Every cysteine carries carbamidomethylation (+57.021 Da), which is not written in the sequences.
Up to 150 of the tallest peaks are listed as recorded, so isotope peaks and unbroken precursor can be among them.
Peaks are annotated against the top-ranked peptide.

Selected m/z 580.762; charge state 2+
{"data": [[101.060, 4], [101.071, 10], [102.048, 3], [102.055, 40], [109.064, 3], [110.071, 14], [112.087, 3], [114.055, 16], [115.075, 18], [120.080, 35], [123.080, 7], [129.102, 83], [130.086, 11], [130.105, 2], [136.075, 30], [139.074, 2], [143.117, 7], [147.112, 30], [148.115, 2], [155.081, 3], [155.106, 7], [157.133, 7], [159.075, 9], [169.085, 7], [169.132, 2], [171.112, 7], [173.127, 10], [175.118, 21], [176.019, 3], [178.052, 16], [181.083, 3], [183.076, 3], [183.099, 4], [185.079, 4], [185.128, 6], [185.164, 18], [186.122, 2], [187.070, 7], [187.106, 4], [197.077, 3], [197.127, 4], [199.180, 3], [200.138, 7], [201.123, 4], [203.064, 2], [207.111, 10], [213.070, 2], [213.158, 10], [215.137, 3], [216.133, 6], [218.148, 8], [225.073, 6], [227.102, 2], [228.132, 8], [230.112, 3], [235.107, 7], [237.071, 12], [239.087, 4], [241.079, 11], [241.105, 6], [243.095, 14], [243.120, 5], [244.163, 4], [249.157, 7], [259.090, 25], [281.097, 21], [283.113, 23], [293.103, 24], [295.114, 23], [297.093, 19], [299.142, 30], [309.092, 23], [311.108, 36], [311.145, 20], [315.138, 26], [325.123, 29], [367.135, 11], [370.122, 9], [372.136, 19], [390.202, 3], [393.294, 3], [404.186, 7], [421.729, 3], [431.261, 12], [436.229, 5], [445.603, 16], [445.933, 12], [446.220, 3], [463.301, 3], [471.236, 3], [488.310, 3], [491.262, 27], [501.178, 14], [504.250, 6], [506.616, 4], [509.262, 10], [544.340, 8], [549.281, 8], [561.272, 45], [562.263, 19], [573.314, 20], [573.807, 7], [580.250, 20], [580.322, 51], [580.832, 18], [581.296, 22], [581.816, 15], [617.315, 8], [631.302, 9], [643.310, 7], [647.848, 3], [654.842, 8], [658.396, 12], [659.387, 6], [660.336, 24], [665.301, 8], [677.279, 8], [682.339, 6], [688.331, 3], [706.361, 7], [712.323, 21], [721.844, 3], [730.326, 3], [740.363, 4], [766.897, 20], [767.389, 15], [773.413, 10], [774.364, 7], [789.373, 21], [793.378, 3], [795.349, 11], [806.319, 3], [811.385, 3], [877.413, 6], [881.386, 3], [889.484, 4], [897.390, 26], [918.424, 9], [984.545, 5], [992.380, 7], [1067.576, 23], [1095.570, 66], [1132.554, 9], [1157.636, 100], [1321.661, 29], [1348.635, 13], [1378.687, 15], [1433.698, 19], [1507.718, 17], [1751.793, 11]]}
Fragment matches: 561.272 y(5); 102.055 imm. E; 660.336 y(6); 789.373 y(7); 175.118 y(1); 372.136 b(3); 114.055 b(1); 243.095 b(2); 501.178 b(4); 101.071 imm. Q; 918.424 y(8); 643.310 y(6)-NH3; 504.250 y(4); 390.202 y(3); 112.087 imm. R-NH3
Suggested sequence: [+42.0106]-AEEEVGNSQR (90%)
Mods: acetylation on the N-terminus; Monoisotopic mass: 1159.5105 Da; Share of listed intensity explained: 13%; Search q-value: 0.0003; Protein match: Protein IMPACT (Impact, O55091); Taxon: Mus musculus; Precursor neutral mass: 1159.509 Da

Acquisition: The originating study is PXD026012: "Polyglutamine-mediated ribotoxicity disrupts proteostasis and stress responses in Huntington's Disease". Organisms in this study: Homo sapiens and Mus musculus. Sample conditions: method: HCD, Orbitrap MS/MS peak list (MaxQuant). Digestion of the proteins employed trypsin. Fragment m/z values are singly charged equivalents where a charge could be assigned, and as recorded otherwise.